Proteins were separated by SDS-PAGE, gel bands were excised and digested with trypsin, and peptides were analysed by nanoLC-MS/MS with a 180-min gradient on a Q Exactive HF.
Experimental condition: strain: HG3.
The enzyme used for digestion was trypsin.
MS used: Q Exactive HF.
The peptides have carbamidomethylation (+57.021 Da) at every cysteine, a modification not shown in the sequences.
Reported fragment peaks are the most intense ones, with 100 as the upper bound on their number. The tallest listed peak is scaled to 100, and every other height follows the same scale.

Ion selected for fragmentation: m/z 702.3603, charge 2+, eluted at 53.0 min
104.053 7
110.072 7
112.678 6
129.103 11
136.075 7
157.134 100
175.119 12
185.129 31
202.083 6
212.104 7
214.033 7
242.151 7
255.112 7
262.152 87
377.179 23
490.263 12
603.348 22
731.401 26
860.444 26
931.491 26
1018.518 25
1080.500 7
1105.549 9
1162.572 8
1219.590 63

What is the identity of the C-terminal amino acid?
Arginine (R).

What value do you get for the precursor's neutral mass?
From (m/z − 1.00728) × 2 we get 1402.706 Da.

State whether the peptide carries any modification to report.
No, there is none to report.

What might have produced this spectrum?
* ALGGSSAEQLLDSR [99%]

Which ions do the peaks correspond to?
a2 at 157.134, y2 at 262.152, y12 at 1219.590, b2 at 185.129, y6 at 731.401, y7 at 860.444, y8 at 931.491, y9 at 1018.518, y3 at 377.179, y5 at 603.348, y1 at 175.119, y4 at 490.263, y10 at 1105.549, y11 at 1162.572, b3 at 242.151, int(GGS) at 202.083